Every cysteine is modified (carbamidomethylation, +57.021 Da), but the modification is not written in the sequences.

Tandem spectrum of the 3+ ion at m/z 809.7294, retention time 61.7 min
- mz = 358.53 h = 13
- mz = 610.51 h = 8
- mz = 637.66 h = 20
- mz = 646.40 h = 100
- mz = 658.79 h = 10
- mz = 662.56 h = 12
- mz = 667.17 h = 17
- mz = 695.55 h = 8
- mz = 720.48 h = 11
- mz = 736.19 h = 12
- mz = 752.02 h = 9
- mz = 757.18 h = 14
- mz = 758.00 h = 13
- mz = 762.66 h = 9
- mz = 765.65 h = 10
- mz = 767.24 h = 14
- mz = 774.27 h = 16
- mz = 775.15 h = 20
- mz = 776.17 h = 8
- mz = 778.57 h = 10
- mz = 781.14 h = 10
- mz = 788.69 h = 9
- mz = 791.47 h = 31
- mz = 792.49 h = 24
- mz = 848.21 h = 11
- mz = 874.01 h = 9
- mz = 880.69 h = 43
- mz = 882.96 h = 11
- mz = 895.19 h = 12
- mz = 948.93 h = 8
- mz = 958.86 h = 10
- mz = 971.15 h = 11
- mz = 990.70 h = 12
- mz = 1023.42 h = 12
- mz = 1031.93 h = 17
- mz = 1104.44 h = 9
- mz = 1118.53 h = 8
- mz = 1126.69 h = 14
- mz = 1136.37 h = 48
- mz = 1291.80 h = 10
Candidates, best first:
1. SDYGPFLDAGIPSGGLFTGADEIK, probability 0.90
Formula: C110H163N25O37; Theoretical neutral mass: 2426.1642 Da; Mass error: +0.9 ppm; Cleavages seen: 7 of 23; Order not fixed by the main ion series: S1-Y3, G4-F6, L7-D8, A9-G10, P12-L16, T18-K24
Fragment ions: 646.40 y13^2+, 767.24 y16^2+, 1031.93 y21^2+, 667.17 b6, 895.19 b8, 1023.42 b10, 1136.37 b11, 774.27 b16^2+, 848.21 b17^2+, 1118.53 b11-H2O, 880.69 y18^2+ or y8

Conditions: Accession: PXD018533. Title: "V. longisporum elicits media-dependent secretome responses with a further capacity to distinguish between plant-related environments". The sample derives from Verticillium longisporum. The sample: strain: Vl43; material: culture supernatant (exoproteome); medium: simulated xylem medium; time: 4 days in test medium after 4 days pre-culture. Digestion of the proteins employed trypsin. Fragmentation: CID; instrument: LTQ Orbitrap Velos. Fragment masses are of low resolution, good to about 0.5 m/z.